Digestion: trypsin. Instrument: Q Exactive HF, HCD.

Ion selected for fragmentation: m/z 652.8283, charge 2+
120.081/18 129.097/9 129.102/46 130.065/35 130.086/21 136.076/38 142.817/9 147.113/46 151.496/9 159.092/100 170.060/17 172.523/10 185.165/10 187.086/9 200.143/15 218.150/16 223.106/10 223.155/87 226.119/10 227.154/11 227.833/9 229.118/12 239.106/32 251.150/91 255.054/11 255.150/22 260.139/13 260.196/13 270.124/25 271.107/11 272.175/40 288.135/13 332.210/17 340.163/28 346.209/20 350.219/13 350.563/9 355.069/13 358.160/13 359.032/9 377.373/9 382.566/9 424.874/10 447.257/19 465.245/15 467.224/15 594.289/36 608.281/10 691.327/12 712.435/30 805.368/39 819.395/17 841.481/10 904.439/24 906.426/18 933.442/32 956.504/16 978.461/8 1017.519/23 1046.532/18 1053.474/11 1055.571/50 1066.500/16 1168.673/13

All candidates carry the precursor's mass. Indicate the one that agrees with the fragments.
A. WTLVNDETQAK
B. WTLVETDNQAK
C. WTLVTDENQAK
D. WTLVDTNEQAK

A fits best.

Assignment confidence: very high, 99%
Interpreted peaks: 147.113 = y1 +K; 218.150 = y2 +A; 346.209 = y3 +Q; 447.257 = y4 +T; 691.327 = y6 +DE; 805.368 = y7 +N; 904.439 = y8 +V; 1017.519 = y9 +L; 288.135 = b2 +WT; 129.102 = y1-H2O; 130.086 = y1-NH3; 270.124 = b2-H2O; 260.139 = a2; 159.092 = immonium W
Apparently also in the isolation window: HLVDEPQNLIK, charge 2, m/z 653.36; its peaks: 251.150 = b2; 260.196 = y2; 350.219 = b3; 465.245 = b4; 594.289 = b5; 712.435 = y6; 819.395 = b7; 841.481 = y7; 933.442 = b8; 956.504 = y8; 1046.532 = b9; 1055.571 = y9